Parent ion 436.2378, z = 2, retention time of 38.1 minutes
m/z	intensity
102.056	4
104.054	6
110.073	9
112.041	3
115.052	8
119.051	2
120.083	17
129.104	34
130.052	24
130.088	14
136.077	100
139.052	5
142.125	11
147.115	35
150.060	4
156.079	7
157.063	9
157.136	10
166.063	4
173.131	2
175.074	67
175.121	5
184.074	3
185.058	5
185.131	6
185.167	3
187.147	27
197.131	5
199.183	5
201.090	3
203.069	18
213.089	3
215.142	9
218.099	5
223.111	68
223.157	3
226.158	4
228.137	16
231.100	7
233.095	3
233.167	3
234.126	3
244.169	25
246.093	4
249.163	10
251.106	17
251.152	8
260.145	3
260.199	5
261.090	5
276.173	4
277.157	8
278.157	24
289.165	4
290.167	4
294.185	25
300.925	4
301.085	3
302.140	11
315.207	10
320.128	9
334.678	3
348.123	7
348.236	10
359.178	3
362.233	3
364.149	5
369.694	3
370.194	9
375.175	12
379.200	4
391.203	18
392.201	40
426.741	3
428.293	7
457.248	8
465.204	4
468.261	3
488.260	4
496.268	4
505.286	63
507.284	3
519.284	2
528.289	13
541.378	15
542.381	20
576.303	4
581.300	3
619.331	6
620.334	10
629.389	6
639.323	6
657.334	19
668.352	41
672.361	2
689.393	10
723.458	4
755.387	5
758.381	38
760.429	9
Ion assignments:
- 147.115: y1
- 294.185: y2
- 457.248: y3
- 528.289: y4
- 657.334: y5
- 758.381: y6
- 215.142: b2
- 129.104: y1-H2O
- 130.088: y1-NH3
- 276.173: y2-H2O
- 277.157: y2-NH3
- 639.323: y5-H2O
- 197.131: b2-H2O
- 187.147: a2
- 302.140: int. TEA
- 465.204: int. TEAY
- 102.056: imm E
- 120.083: imm F
- 136.077: imm Y
Candidate: ITEAYFK - 0.99
Chemical formula: C42H62N8O12 | Calculated monoisotopic mass: 870.4487 Da | Error: +14.1 ppm | Order not shown by the fragments: none
Probably co-isolated: DSYLNMK, 2+, precursor 435.71. Ions: b2 203.069, y2 278.157, y3 392.201, y4 505.286, y5 668.352, y6 755.387

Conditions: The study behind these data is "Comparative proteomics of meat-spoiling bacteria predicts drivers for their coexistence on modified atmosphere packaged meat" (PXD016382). Sample conditions: material: bacterial cells; medium: meat simulation medium; time: exponential growth phase. Proteolytic enzyme: trypsin. Mass spectrometer Q Exactive HF-X, fragmentation HCD.